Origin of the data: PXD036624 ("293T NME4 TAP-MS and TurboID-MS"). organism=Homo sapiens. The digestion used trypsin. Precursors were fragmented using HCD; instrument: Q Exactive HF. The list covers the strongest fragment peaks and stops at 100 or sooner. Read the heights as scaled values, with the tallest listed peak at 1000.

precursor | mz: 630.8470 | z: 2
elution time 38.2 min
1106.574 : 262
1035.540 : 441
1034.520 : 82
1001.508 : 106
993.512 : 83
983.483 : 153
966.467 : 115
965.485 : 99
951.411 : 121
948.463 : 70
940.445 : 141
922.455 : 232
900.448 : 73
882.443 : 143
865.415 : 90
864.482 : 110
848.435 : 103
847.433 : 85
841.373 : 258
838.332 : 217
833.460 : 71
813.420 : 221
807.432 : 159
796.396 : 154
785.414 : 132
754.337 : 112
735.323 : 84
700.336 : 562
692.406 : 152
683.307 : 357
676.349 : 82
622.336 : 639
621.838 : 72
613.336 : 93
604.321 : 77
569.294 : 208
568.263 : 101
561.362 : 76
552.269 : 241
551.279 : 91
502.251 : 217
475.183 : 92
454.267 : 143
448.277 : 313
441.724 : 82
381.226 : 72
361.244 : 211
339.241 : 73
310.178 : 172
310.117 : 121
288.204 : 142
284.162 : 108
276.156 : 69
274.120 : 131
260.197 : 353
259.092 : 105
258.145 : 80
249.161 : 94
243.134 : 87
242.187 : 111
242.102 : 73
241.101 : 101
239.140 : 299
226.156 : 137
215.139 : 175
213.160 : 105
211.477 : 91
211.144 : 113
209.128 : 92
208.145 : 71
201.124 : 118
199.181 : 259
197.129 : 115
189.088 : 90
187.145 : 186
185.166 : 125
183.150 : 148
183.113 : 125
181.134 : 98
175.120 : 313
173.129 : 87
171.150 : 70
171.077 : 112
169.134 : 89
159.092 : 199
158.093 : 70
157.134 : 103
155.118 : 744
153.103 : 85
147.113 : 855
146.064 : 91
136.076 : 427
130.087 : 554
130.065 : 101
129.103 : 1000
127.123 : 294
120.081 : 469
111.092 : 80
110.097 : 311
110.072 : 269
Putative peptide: [Delta:H(2)C(2)]-KALDDMISTLK
Conf.: probable
PTMs: an acetaldehyde adduct on the N-terminus
Matched intensity: 57%
Bonds covered: 10 of 10
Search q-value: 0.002
Source protein: T-complex protein 1 subunit gamma (CCT3, P49368)
Residues: 128-138
Species: Homo sapiens
Neutral mass: 1259.679 Da
Residues whose order the peaks leave open: none
Explained peaks:
- 129.103: y(1)-H2O
- 147.113: y(1)
- 155.118: b(1)
- 622.336: p-NH3++
- 700.336: b(6)
- 130.087: y(1)-NH3
- 1035.540: y(9)
- 683.307: b(6)-NH3
- 260.197: y(2)
- 448.277: y(4)
- 127.123: a(1)
- 1106.574: y(10)
- 552.269: b(5)-NH3
- 922.455: y(8)
- 813.420: b(7)
- 361.244: y(3)
- 569.294: b(5)
- 187.145: internal-TL-CO
- 215.139: internal-TL
- 807.432: y(7)
- 796.396: b(7)-NH3
- 983.483: b(9)-H2O
- 692.406: y(6)
- 454.267: b(4)
- 882.443: b(8)-H2O
- 226.156: b(2)
- 183.113: internal-IS-H2O
- 201.124: internal-IS
- 197.129: internal-TL-H2O
- 171.077: internal-ST-H2O
- 242.187: y(2)-H2O
- 1001.508: b(9)
- 209.128: b(2)-NH3
- 475.183: internal-LDDM
- 551.279: b(5)-H2O
- 189.088: internal-ST
- 173.129: internal-IS-CO
- 441.724: b(8)-H2O++
- 561.362: y(5)
- 900.448: b(8)
- 339.241: b(3)
- 621.838: p-H2O++
- 208.145: b(2)-H2O